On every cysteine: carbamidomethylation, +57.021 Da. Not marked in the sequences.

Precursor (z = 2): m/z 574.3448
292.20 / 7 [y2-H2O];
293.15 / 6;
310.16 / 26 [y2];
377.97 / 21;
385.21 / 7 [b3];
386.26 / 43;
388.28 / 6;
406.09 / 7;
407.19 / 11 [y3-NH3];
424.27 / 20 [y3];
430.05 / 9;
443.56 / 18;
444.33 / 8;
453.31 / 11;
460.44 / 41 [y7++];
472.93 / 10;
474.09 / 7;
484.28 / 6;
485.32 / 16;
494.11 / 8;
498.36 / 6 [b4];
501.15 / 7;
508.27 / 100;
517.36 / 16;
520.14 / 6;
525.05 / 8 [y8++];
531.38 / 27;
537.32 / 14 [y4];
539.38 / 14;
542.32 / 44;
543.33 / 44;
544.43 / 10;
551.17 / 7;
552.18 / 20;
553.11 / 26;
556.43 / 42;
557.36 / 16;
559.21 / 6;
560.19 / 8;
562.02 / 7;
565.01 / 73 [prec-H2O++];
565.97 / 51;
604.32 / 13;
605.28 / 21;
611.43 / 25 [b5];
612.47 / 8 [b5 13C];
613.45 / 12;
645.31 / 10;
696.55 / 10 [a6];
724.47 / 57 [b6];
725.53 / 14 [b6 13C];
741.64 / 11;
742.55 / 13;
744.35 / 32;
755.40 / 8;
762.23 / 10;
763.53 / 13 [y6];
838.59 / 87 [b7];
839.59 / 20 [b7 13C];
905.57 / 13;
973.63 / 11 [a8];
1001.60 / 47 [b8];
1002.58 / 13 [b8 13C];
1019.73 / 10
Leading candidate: VERLLINYK (99%)
PTMs: none
Precursor error: -0.9 ppm
Measured neutral mass: 1146.675 Da

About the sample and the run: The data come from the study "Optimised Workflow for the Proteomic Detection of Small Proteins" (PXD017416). The biological source of the sample is Bacillus subtilis subsp. subtilis str. 168. The sample: strain: 168 trp+; material: cells; extract: Lys-C digest; method: LTQ Orbitrap Elite, CID. Precursors were fragmented using CID. Fragment m/z values are accurate only to about 0.5.